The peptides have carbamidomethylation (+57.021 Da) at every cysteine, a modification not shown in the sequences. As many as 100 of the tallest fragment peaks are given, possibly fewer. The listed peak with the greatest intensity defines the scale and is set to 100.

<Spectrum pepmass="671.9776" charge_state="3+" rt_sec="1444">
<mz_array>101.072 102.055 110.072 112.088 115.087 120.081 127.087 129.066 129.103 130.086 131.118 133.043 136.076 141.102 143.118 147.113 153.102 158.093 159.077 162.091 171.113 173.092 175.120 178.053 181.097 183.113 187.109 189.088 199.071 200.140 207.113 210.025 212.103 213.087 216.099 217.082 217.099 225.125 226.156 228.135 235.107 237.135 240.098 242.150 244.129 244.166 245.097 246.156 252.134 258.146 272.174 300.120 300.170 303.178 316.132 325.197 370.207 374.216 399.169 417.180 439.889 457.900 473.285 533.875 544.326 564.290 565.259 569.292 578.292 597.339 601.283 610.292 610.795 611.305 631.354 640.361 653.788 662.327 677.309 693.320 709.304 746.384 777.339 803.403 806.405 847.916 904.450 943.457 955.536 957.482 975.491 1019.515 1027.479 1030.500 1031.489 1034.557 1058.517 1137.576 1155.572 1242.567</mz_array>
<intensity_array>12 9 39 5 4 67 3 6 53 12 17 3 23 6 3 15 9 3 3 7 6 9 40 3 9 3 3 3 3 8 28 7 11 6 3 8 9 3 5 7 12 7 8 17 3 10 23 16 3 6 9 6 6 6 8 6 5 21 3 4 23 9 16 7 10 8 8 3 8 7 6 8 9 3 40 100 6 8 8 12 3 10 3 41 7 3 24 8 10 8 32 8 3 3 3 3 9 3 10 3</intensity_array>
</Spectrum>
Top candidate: FSSETAATPM[Oxidation]ATGDSAVAQR
Reliability: 99%
Alternative assignments: none
Formula: C82H132N24O33S | Mass error: +0.0 ppm | Explained intensity: 42% | Cleavages seen: 12 of 19 | From protein: EF-hand calcium-binding domain-containing protein 6 (EFCAB6, Q5THR3) | Species: Homo sapiens | Stretches of unproven order: F1-S2, S3-T8, P9-M10
Fragment annotation:
m/z 175.120: y1 +R
m/z 303.178: y2 +Q
m/z 374.216: y3 +A
m/z 473.285: y4 +V
m/z 544.326: y5 +A
m/z 631.354: y6 +S
m/z 746.384: y7 +D
m/z 803.403: y8 +G
m/z 904.450: y9 +T
m/z 975.491: y10 +A
m/z 610.292: y12^2 +PM[Oxidation]
m/z 235.107: b2 +FS
m/z 158.093: y1-NH3
m/z 957.482: y10-H2O
m/z 1155.572: y12-CH4SO
m/z 578.292: y12-CH4SO^2
m/z 601.283: y12-H2O^2
m/z 217.099: b2-H2O
m/z 777.339: b8-H2O
m/z 207.113: a2
m/z 242.150: internal-AVA
m/z 244.129: internal-TAA
m/z 258.146: internal-SAV
m/z 316.132: internal-PM[Oxidation]A
m/z 370.207: internal-AVAQ
m/z 417.180: internal-ATPM[Oxidation]
m/z 101.072: Imm-Q
m/z 102.055: Imm-E
m/z 112.088: Imm-R-NH3
m/z 120.081: Imm-F
m/z 610.795: y12^2 iso1

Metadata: Taxonomy: Homo sapiens. Conditions of this sample: material: ejaculated spermatozoa. enzyme=trypsin. Ions fragmented via HCD.